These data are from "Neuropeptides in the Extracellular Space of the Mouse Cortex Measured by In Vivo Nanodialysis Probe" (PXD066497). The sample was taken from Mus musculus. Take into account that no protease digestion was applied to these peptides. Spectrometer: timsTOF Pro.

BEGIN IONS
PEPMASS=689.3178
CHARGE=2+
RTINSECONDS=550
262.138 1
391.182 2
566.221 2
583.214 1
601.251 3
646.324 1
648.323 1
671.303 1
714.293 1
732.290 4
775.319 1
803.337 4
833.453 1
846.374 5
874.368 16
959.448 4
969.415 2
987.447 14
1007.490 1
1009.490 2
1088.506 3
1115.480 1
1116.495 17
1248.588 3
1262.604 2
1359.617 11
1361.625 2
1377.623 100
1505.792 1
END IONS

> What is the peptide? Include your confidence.
EAREDMAALEKD - confident

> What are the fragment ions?
mz,ion
262.14,y2
391.18,y3
1248.59,y11
601.25,b5
732.29,b6
803.34,b7
874.37,b8
987.45,b9
1116.50,b10
714.29,b6-H2O
846.37,a8
1088.51,a10
1377.62,precursor

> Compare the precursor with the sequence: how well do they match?
The m/z calculates to 689.3194, so the error is -2.3 ppm.

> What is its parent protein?
Tubulin alpha-1A chain (Tuba1a, P68369), residues 420 to 431 (other genes whose proteins hold it: 3).

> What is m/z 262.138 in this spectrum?
Ion y2 is the peak at m/z 262.138: the last 2 residues (KD), charge 1+.

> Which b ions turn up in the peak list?
b5, b6, b7, b8, b9 and b10.